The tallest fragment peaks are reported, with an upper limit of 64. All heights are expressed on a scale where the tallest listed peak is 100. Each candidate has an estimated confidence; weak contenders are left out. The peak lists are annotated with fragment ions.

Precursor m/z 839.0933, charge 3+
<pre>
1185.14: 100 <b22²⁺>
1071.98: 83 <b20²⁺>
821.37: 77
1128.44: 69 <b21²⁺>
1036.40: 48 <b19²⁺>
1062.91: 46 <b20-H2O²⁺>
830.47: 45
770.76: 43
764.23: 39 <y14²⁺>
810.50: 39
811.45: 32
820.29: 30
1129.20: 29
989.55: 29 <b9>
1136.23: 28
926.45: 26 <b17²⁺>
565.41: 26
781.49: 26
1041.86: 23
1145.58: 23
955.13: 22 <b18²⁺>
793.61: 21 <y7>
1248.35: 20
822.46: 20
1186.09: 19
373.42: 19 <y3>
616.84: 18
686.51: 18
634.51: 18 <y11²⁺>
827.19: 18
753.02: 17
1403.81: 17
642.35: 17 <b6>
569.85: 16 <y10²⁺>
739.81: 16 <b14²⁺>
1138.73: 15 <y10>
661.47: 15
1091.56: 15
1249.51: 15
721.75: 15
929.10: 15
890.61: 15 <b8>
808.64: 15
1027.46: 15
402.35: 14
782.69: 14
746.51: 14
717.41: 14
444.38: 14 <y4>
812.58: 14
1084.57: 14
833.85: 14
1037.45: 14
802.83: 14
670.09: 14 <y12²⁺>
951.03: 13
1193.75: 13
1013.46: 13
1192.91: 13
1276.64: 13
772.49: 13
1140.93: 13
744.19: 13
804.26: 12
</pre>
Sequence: ILGMNITFVTSAETDEEGYALLK
ID confidence: 0.90
Modified residues: none
Molecular formula: C112H179N25O38S
Monoisotopic mass: 2514.2564 Da
Explained intensity: 41%
Bonds covered: 14 of 22
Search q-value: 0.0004
Taxon: Bacteroides thetaiotaomicron
Precursor neutral mass: 2514.258 Da

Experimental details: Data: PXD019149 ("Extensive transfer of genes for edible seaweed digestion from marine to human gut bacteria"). The biological source of the sample is Bacteroides thetaiotaomicron. Sample details: strain: 3731. Cleavage enzyme: trypsin. Fragment spectra were generated by CID and measured on LTQ Orbitrap Classic. Expect fragment mass errors of up to 0.5 m/z.